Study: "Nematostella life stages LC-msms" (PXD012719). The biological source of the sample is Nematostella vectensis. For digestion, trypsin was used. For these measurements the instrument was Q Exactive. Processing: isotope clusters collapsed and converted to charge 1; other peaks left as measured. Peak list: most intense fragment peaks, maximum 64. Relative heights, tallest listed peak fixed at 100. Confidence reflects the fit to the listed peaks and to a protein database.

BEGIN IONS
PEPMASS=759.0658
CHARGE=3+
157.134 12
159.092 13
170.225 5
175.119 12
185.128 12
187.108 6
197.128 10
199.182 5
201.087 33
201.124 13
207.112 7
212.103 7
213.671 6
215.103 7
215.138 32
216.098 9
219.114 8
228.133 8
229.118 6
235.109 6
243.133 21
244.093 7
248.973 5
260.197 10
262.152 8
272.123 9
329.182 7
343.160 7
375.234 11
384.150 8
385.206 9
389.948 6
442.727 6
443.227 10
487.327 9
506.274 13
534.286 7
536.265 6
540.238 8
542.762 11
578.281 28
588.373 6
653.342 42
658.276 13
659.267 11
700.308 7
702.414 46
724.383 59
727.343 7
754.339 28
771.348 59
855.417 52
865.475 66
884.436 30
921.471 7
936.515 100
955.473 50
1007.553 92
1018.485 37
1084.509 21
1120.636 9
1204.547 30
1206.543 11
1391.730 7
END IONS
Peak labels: 260.197 y2 +IK | 487.327 y4 +NL | 588.373 y5 +T | 702.414 y6 +N | 865.475 y7 +Y | 936.515 y8 +A | 1007.553 y9 +A | 1120.636 y10 +L | 243.133 b2 +IE | 700.308 b7 | 771.348 b8 +A | 884.436 b9 +I | 955.473 b10 +A | 1084.509 b11 +E | 215.138 a2 | 157.134 internal AI-CO | 185.128 internal AI | 201.087 internal AE | 207.112 internal AY-CO | 216.098 internal NT | 228.133 internal NL | 235.109 internal AY | 244.093 internal DGA | 272.123 internal AEA | 329.182 internal TNL | 343.160 internal DGAV | 385.206 internal AIAE | 443.227 internal NTNL
Putative peptide: IEDDGAVAIAEALAAYNTNLIK
P(correct): 0.99
Other possibilities: none
Precursor mass error: +0.5 ppm
Share of listed intensity explained: 57%
Bonds covered: 14 of 21
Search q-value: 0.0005
Taxon: Nematostella vectensis
Residues whose order the peaks leave open: I1-E2, D3-V7, N19-L20, I21-K22